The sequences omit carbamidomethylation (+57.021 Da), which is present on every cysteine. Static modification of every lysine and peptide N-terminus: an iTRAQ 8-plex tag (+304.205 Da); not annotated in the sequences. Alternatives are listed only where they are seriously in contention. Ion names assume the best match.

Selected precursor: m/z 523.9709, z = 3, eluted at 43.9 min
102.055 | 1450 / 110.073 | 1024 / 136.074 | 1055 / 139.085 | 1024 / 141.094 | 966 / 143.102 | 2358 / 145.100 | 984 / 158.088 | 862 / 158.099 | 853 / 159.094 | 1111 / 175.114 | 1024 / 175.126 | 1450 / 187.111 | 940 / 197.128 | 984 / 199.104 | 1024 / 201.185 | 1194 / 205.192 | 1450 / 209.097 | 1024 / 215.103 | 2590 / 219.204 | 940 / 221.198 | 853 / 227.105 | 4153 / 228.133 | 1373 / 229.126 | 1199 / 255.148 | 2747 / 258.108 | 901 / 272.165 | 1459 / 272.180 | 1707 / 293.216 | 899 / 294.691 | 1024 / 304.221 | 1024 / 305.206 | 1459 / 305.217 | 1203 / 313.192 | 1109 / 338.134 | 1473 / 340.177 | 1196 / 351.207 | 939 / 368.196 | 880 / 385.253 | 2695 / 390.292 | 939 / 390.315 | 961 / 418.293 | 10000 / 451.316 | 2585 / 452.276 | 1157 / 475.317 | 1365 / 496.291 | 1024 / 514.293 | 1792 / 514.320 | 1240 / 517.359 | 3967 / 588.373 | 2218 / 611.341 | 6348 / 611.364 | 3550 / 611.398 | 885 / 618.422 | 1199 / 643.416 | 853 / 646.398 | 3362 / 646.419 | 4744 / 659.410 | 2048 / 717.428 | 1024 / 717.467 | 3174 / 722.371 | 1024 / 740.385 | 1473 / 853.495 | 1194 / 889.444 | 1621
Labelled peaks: {"175.114": "y1 +R", "272.165": "y2 +P", "385.253": "y3 +L", "514.293": "y4 +E", "611.341": "y5 +P", "740.385": "y6 +E", "418.293": "b1 +L", "517.359": "b2 +V", "646.398": "b3 +E", "717.428": "b4 +A", "158.088": "y1-NH3", "255.148": "y2-NH3", "496.291": "y4-H2O", "722.371": "y6-H2O", "390.292": "a1", "102.055": "Imm-E"}
Putative peptide: LVEALEPELPR
Certainty: secure, 99%
Modified residues: only the fixed ones
Chemical formula: C64[13C]7H120N17[15N]O21
Monoisotopic mass: 1568.9081 Da
Mass error: -10.9 ppm
Explained intensity: 37%
Bonds covered: 10 of 10
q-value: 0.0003
Source protein: Selenoprotein O (SELENOO, A0ABI7ZX50)
Protein's organism: Felis catus
Measured neutral mass: 1568.891 Da

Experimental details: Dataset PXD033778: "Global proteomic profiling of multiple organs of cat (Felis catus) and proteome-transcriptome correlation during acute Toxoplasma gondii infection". Derived from Felis catus. The sample: time: 7 days post-infection. The digesting enzyme was trypsin. Instrument | TripleTOF 5600.